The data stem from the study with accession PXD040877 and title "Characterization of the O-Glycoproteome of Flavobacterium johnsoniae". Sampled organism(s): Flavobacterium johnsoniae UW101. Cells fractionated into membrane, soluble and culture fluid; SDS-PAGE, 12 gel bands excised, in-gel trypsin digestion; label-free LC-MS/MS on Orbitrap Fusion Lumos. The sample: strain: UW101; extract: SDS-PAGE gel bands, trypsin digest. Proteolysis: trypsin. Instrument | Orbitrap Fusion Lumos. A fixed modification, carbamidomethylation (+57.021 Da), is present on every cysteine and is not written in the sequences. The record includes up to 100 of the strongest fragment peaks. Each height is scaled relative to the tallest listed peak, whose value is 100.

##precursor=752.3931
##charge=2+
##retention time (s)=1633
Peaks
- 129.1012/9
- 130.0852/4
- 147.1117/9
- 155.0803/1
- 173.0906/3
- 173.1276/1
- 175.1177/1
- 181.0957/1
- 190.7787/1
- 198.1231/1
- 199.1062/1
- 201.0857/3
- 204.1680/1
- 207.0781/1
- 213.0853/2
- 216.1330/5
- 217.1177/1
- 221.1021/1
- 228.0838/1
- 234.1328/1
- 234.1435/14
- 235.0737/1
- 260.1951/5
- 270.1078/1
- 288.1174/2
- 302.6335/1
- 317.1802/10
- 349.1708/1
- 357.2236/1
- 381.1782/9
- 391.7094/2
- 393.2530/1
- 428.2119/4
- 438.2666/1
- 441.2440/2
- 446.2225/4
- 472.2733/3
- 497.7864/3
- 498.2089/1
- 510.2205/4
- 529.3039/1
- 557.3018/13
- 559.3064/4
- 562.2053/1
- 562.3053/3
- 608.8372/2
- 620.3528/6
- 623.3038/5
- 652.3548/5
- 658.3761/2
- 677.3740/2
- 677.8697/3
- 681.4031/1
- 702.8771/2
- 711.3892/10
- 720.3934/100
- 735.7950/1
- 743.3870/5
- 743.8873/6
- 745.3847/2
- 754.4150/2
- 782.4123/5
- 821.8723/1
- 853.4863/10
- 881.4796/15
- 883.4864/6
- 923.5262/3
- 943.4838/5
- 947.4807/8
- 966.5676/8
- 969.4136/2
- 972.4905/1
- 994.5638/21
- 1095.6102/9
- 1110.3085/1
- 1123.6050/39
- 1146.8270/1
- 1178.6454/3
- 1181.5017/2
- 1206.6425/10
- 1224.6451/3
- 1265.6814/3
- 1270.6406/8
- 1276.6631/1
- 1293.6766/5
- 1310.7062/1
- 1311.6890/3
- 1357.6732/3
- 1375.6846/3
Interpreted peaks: y1 = 147.1117, y2 = 234.1435, y3 = 381.1782, y4 = 510.2205, y5 = 623.3038, y8 = 947.4807, y10++ = 608.8372, y11++ = 652.3548, b2 = 201.0857, b3 = 288.1174, b5 = 557.3018, b7 = 782.4123, b7++ = 391.7094, b8 = 881.4796, b8++ = 441.2440, b9 = 994.5638, b9++ = 497.7864, b10 = 1123.6050, b10++ = 562.3053, b11 = 1270.6406, b12 = 1357.6732, y1-H2O = 129.1012, y1-NH3 = 130.0852, y2-H2O = 216.1330, y2-NH3 = 217.1177, y3-CH4SO = 317.1802, y4-CH4SO = 446.2225, y5-CH4SO = 559.3064, y6-CH4SO = 658.3761, y8-CH4SO = 883.4864, y11-CH4SO++ = 620.3528, b3-H2O = 270.1078, b11-CH4SO = 1206.6425, b12-CH4SO = 1293.6766, a2 = 173.0906, a5 = 529.3039, a7 = 754.4150, a8 = 853.4863, a9 = 966.5676, a10 = 1095.6102, precursor-CH4SO++ = 720.3934, precursor-H2O++ = 743.3870, int(M[+15.9949]S-CO) = 207.0781, int(M[+15.9949]S) = 235.0737, int(SLR) = 357.2236, int(PQVL) = 438.2666, precursor-H2O++ isotope = 743.8873
Ranked matches:
1. AESLRPQVLEM[+15.9949]SK 99%
Modified residues: oxidation on M11
Elemental formula: C63H110N18O22S
Share of listed intensity explained: 82%
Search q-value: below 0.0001
Precursor neutral mass: 1502.772 Da
Order taken from the database: A1-E2, L4-R5, P6-Q7